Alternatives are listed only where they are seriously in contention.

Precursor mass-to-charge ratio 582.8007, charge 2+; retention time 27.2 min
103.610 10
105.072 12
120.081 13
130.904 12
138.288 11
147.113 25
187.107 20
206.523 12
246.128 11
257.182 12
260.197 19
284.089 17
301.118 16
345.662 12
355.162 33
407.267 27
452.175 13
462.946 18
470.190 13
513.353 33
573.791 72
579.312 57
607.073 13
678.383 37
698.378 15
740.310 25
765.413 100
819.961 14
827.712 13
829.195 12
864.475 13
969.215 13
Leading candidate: QGDVSVGDFLK (99%)
Mods: none
Calculated monoisotopic mass: 1163.5823 Da
Bonds covered: 7 of 10
Protein: Glutamate--tRNA ligase (gltX, A0A4P9CEH4)
Location: 261-271
Species: Eubacterium maltosivorans
Residues whose order the peaks leave open: Q1-D3, G7-D8
Fragment ions:
147.11 y1
260.20 y2
407.27 y3
579.31 y5
678.38 y6
765.41 y7
864.48 y8
301.12 b3
284.09 b3-NH3
470.19 b5-NH3
740.31 b8-H2O
573.79 precursor-H2O²⁺
187.11 int. VS
120.08 imm F

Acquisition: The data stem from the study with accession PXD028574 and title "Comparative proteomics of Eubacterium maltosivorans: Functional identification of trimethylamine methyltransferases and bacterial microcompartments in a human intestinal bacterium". The sample was obtained from Eubacterium maltosivorans. The sample: material: cells; medium: basal medium with 2.5 g/L peptone and 2.5 g/L yeast extract; treatment: betaine; dose: 20 mM; time: late exponential phase. The peptides result from digestion with trypsin. Which instrument and fragmentation? Orbitrap Exploris 480 and HCD.